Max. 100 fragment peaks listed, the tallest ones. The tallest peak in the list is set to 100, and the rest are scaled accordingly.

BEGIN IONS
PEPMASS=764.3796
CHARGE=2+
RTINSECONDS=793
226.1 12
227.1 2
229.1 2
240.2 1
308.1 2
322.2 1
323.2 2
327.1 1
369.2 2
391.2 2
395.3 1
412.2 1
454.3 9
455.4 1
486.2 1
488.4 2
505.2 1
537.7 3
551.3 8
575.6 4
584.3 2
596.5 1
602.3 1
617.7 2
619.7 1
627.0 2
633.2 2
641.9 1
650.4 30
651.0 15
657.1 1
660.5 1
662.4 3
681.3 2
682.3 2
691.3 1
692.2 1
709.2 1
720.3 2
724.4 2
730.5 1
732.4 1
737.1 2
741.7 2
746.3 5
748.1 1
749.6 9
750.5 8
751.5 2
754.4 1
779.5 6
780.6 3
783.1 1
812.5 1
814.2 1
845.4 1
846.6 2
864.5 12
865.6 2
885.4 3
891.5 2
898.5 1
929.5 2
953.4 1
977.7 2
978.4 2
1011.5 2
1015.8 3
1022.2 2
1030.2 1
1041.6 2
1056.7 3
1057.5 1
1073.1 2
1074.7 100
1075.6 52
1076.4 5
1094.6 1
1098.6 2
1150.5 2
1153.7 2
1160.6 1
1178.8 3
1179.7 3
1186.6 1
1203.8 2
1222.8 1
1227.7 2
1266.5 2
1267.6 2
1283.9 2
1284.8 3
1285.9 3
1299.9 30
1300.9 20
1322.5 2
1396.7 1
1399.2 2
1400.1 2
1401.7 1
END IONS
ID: PMPQPIDSSSPFPK (0.99)
Elemental formula: C69H106N16O21S
Calculated mass: 1526.7439 Da
Precursor mass error: +0.5 ppm
Bonds covered: 10 of 13
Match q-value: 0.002
Protein match: Caprin family member 2 (Caprin2, A0ABK0M449)
Protein positions: 596-609
Measured neutral mass: 1526.745 Da
Order not shown by the fragments: P1-M2, P3-Q4, P13-K14
Interpreted peaks: 226.1 is y2-H2O, 229.1 is b2, 391.2 is y3, 454.3 is b4, 455.4 is b4 isotope, 488.4 is y4, 551.3 is b5, 575.6 is y5, 650.4 is y12++, 662.4 is y6, 749.6 is y7, 779.5 is b7, 780.6 is b7 isotope, 864.5 is y8, 865.6 is y8 isotope, 1056.7 is y10-H2O, 1074.7 is y10, 1075.6 is y10 isotope, 1267.6 is b12-NH3, 1284.8 is b12, 1285.9 is b12 isotope, 1299.9 is y12, 1300.9 is y12 isotope

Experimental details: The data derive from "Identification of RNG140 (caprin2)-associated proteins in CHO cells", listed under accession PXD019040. The specimen is from Rattus norvegicus. Recorded for this sample: strain: CHO; material: cells; genotype: stable expression of RNG140-GFP; treatment: anti-GFP immunoprecipitation; extract: immunoprecipitate, in-gel trypsin digest. Protease: trypsin. Acquisition was done on LTQ Orbitrap Elite. Fragment m/z values are accurate only to about 0.5.